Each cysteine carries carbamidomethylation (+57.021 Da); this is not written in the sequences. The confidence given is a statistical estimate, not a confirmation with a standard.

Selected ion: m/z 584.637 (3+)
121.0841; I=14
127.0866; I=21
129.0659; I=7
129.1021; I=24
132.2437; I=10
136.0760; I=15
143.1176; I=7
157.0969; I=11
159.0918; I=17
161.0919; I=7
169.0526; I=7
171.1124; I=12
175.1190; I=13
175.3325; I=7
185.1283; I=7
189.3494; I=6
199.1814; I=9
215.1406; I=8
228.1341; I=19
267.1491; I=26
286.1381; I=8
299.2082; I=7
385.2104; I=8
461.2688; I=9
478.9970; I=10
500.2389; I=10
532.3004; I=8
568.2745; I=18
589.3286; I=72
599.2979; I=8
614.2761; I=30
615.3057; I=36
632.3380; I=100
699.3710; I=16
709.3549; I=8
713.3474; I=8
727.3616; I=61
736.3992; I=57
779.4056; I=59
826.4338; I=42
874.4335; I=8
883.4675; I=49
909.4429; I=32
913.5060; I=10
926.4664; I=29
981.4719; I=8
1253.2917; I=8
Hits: none found
Precursor neutral mass: 1750.889 Da

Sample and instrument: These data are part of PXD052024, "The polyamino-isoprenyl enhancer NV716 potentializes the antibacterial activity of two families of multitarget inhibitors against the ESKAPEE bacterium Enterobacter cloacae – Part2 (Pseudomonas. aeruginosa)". The sample material stems from Pseudomonas aeruginosa BWHPSA046. Experimental condition: strain: PAO1; material: total cell lysate; extract: streptavidin enrichment of desthiobiotin-clicked proteins. Digestion was done with trypsin. Measured on Q Exactive Plus. Peaks come from MaxQuant's processed lists, in which most multiply charged fragments are given as 1+.